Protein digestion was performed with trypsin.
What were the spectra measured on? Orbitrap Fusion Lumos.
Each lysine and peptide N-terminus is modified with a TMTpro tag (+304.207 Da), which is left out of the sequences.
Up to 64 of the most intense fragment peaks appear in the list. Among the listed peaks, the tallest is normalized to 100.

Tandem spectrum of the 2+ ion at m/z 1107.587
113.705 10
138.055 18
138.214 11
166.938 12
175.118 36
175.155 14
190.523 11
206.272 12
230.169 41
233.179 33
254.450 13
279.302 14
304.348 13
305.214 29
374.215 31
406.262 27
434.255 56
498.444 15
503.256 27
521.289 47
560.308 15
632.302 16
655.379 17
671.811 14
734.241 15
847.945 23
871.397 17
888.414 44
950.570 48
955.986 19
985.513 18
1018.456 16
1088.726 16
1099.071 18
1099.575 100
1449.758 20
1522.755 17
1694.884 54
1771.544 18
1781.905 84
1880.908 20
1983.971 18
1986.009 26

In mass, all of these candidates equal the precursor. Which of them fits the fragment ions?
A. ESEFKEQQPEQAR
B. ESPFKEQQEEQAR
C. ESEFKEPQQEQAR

Selected: B, ESPFKEQQEEQAR. Number of matched b and y ions: 5 for A, 8 for B and 5 for C.

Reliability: very high
Explained peaks:
- 175.118: y1
- 305.214: intact tag
- 374.215: y3
- 406.262: a1
- 434.255: b1
- 503.256: y4
- 521.289: b2
- 632.302: y5
- 847.945: b9-NH3++
- 888.414: y7
- 1099.071: precursor-NH3++
- 1449.758: y9
- 1694.884: b9-NH3